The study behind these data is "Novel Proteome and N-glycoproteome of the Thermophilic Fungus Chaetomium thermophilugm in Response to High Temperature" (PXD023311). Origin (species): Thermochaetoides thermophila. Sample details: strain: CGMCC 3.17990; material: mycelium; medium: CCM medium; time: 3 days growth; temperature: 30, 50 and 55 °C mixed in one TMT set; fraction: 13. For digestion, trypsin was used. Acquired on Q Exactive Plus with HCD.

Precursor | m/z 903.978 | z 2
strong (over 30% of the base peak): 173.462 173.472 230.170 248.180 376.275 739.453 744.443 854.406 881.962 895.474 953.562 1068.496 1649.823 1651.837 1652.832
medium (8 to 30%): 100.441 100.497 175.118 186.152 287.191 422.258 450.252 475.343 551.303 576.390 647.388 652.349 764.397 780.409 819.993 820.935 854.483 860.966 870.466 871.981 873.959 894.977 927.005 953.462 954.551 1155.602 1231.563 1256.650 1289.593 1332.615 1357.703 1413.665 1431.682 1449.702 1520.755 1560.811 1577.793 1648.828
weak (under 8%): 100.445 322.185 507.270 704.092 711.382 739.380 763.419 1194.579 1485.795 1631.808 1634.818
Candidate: (+229.16)-GYTTSDVDYTVK(+229.16) (0.99)
Mods: a TMT 6/10/11-plex tag on the N-terminus and a TMT 6/10/11-plex tag on K12 | Chemical formula: C75[13C]8H129N15[15N]2O27 | Bond coverage: 11 of 11 | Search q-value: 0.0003 | Source protein: Alkaline phosphatase (CTHT_0001280, G0RZ10) | Location: 136-147 | Species: Chaetomium thermophilum | Measured neutral mass: 1805.941 Da | Order taken from the database: none
Fragment annotation: 230.170 = intact tag, 287.191 = b1, 376.275 = y1, 422.258 = a2, 450.252 = b2, 475.343 = y2, 551.303 = b3, 576.390 = y3, 652.349 = b4, 711.382 = a5, 739.380 = b5, 739.453 = y4, 854.406 = b6, 854.483 = y5, 894.977 = precursor-H2O++, 895.474 = precursor-NH3++, 1068.496 = b8, 1155.602 = y8, 1231.563 = b9, 1256.650 = y9, 1332.615 = b10, 1357.703 = y10, 1413.665 = b11-H2O, 1431.682 = b11, 1520.755 = y11